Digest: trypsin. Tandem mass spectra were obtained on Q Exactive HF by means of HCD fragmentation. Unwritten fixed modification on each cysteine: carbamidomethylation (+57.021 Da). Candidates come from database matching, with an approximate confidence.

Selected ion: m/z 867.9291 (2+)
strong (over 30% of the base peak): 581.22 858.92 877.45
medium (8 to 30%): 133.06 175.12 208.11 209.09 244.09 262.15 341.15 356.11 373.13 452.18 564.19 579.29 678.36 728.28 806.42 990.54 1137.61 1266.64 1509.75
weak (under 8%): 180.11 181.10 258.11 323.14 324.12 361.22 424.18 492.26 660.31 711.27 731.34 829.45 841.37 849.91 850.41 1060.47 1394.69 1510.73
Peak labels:
mz,ion
175.12,y1 +R
262.15,y2 +S
361.22,y3 +V
492.26,y4 +M
579.29,y5 +S
678.36,y6 +V
806.42,y7 +Q
877.45,y8 +A
990.54,y9 +L
1137.61,y10 +F
1266.64,y11 +E
341.15,b3 +QPD
208.11,b2-H2O
209.09,b2-NH3
323.14,b3-H2O
324.12,b3-NH3
452.18,b4-NH3
581.22,b5-NH3
728.28,b6-NH3
841.37,b7-NH3
858.92,prec-H2O++
244.09,int DQ
258.11,int QE
373.13,int DQE
Assignment: QPDQEFLAQVSMVSR
Assignment confidence: 99%
Modifications: none | Formula: C74H119N21O25S | Calculated mass: 1733.8407 Da | Mass error: +1.7 ppm | Intensity explained: 83% | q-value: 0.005 | Order not fixed by the main ion series: Q1-D3